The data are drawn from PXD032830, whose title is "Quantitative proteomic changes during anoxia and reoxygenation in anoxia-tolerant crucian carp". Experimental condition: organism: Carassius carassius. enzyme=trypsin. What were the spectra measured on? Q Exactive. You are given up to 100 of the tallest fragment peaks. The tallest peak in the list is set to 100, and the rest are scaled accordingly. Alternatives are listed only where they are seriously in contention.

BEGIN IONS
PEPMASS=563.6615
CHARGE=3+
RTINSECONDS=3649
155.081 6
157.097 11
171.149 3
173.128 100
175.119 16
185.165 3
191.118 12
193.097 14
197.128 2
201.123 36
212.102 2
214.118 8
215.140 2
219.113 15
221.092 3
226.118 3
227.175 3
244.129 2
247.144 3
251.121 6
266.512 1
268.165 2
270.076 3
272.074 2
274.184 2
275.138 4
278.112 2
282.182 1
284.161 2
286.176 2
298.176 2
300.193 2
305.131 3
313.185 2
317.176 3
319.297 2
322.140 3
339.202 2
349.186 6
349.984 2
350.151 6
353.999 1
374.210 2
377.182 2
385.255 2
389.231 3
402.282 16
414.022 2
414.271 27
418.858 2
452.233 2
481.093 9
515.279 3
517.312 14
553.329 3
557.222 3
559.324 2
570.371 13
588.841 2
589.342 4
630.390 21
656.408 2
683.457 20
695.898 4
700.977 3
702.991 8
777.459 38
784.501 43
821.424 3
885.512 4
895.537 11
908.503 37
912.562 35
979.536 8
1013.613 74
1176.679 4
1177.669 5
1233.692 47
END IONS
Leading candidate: SLVGVGYTQTLRPGIK
How sure: 99%
Modified residues: none
Chemical formula: C76H129N21O22
Calculated monoisotopic mass: 1687.9621 Da
Share of listed intensity explained: 60%
Measured neutral mass: 1687.963 Da
Cleavage: one end was not made by the enzyme
Residues whose order the peaks leave open: S1-L2, G4-V5, P13-K16
Fragment annotation: 155.081 internal-PG, 157.097 internal-VG, 173.128 a2, 193.097 internal-GY-CO, 197.128 internal-TL-H2O, 201.123 b2, 214.118 internal-GVG, 215.140 internal-TL, 221.092 internal-GY, 268.165 internal-PGI, 282.182 b3-H2O, 300.193 b3, 313.185 internal-VGVG, 322.140 internal-GYT, 339.202 b4-H2O, 377.182 internal-GVGY, 414.271 y4, 570.371 y5, 588.841 y10^2, 683.457 y6, 784.501 y7, 895.537 y8-NH3, 912.562 y8, 1013.613 y9, 1176.679 y10, 1233.692 y11